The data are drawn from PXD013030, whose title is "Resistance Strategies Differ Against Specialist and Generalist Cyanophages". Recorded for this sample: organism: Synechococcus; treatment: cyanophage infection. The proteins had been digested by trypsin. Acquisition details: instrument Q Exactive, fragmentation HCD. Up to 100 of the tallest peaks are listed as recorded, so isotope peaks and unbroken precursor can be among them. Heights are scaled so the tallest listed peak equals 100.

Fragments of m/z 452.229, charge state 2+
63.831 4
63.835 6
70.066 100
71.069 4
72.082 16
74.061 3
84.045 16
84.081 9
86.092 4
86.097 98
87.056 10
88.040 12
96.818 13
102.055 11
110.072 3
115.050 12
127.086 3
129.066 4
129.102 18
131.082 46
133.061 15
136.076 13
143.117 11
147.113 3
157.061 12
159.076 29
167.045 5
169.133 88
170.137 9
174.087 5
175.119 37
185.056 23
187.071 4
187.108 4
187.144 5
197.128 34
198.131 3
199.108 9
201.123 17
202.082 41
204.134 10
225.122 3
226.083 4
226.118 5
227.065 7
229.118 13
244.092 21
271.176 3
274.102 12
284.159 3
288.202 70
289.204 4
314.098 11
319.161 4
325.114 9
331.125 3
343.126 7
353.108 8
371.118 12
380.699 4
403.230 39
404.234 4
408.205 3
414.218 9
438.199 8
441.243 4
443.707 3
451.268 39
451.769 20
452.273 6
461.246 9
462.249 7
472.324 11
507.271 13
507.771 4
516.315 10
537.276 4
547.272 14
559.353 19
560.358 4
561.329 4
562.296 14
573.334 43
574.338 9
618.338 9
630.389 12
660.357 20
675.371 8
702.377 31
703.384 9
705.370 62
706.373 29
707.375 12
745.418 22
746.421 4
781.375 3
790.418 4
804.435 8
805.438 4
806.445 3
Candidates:
1) SNEGIDLR (prob. 99%)
PTMs: none
Calculated mass: 902.4458 Da
Backbone bonds with an ion: 6 of 7
Residues the ladder does not order: S1-N2
Ion assignments: 84.05 [imm E-H2O], 86.10 [imm L/I], 87.06 [imm N], 88.04 [imm D], 102.06 [imm E], 174.09 [a2], 175.12 [y1], 185.06 [b2-NH3], 202.08 [b2], 271.18 [y2-NH3], 288.20 [y2], 289.20 [y2 M+1], 314.10 [b3-NH3], 331.13 [b3], 371.12 [b4-NH3], 403.23 [y3], 404.23 [y3 M+1], 516.32 [y4], 573.33 [y5], 574.34 [y5 M+1], 702.38 [y6], 703.38 [y6 M+1]